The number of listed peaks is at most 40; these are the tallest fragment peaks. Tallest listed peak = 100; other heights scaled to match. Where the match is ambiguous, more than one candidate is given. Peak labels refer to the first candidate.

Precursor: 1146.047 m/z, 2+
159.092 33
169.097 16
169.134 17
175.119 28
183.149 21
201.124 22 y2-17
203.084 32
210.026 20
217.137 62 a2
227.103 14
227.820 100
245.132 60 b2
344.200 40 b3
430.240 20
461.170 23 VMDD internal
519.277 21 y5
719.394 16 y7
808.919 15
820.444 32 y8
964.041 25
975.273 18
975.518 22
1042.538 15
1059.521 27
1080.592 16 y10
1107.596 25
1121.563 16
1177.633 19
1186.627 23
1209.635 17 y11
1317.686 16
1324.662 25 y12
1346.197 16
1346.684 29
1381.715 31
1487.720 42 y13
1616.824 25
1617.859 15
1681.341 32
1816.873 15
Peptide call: MIVMDDVYDEFLTSITEAAK
Match confidence: 0.99
Calculated monoisotopic mass: 2290.0749 Da
Intensity explained: 35%
Cleavages seen: 9 of 19
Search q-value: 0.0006
Observed mass: 2290.079 Da
Order not fixed by the main ion series: M1-I2, M4-V7, F11-L12, S14-I15, T16-K20

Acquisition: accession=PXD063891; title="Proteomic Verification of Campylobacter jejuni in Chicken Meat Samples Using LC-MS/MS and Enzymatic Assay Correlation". Experimental condition: material: bacterial colonies isolated from retail chicken meat; medium: selective agar, microaerobic, 37 °C; extract: whole-cell lysate, in-gel trypsin digest. Protein cleavage by trypsin. The data come from Orbitrap Exploris 240.